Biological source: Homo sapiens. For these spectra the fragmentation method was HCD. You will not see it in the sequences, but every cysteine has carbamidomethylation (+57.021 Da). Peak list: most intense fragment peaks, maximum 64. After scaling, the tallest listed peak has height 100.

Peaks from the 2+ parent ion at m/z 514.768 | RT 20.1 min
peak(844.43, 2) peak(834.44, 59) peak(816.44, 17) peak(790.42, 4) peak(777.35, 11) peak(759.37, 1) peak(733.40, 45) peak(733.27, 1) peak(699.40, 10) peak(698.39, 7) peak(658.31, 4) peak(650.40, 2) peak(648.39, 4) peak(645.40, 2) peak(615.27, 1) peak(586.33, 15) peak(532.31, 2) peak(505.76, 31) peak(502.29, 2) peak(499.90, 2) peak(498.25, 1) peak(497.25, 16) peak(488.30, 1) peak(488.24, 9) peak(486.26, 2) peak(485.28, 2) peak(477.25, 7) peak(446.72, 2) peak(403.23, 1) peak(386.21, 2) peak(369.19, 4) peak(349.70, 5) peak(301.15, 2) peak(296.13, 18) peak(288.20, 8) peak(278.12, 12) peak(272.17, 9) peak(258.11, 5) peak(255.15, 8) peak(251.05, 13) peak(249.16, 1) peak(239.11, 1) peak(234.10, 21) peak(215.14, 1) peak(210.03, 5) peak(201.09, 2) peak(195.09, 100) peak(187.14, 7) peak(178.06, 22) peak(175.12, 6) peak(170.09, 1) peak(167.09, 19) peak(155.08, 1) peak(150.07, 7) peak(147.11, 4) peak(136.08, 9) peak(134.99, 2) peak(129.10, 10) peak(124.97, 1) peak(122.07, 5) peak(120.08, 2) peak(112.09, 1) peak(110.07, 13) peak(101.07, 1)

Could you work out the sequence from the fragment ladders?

Since the precursor at m/z 514.768 has charge 2+, its neutral mass is 1027.521 Da.

The y ions, taken from the C-terminus, build up from water plus a proton (19.018):
y1 175.12: +156.10 = R
y2 272.17: +97.05 = P
y3 386.21: +114.04 = N
y4 485.28: +99.07 = V
y5 586.33: +101.05 = T
y6 733.40: +147.07 = F
y7 834.44: +101.04 = T
Step from the last y ion to MH+: 194.09 = a gap that could be G + H, or P + P

With a proton (1.007) as the starting point, the b ladder from the N-terminus reads:
b2 195.09: +194.08 = a gap that could be G + H
b3 296.13: +101.04 = T

Partial sequence: <gap 194.08>TFTVNPR.

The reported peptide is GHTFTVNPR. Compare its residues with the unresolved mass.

- GH: calculated 194.080, observed 194.08
The whole peptide comes to 1027.520 Da, against 1027.521 measured.

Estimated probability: 0.99
Interpreted peaks: 175.12: y1; 272.17: y2; 386.21: y3; 485.28: y4; 586.33: y5; 733.40: y6; 834.44: y7; 486.26: y8^2; 195.09: b2; 296.13: b3; 255.15: y2-NH3; 369.19: y3-NH3; 816.44: y7-H2O; 477.25: y8-H2O^2; 278.12: b3-H2O; 167.09: a2; 505.76: prec-H2O^2; 239.11: HT internal; 110.07: imm(H); 112.09: imm(R-NH3); 120.08: imm(F)